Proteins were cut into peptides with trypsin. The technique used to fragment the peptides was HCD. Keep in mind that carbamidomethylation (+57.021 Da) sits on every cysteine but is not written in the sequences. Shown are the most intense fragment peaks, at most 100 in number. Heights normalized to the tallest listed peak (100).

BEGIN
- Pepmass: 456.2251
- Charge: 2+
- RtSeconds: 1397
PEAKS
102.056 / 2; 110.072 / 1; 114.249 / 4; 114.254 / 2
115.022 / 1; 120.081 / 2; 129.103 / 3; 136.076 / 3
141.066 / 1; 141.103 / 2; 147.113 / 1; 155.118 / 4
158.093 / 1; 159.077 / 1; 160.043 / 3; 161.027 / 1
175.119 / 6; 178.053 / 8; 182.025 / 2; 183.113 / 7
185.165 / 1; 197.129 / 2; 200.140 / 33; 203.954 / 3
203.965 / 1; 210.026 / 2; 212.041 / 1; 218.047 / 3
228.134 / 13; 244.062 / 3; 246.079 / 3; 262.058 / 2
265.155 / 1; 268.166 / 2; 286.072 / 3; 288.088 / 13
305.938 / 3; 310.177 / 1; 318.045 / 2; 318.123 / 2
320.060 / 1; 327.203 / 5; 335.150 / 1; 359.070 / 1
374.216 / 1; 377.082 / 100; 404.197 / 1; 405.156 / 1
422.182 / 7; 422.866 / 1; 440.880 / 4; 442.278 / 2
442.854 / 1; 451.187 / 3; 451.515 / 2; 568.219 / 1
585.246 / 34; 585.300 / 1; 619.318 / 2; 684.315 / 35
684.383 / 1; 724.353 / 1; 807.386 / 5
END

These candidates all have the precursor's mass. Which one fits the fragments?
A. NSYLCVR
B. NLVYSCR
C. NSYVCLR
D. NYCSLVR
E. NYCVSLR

B, sequence NLVYSCR. Per candidate, the matched b and y ions number 1 for A, 7 for B, 1 for C, 1 for D and 1 for E.

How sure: very strong
Assignments: 175.119: y1; 335.150: y2; 422.182: y3; 585.246: y4; 684.315: y5; 228.134: b2; 327.203: b3; 158.093: y1-17; 318.123: y2-17; 405.156: y3-17; 568.219: y4-17; 310.177: b3-17; 200.140: a2; 136.076: imm Y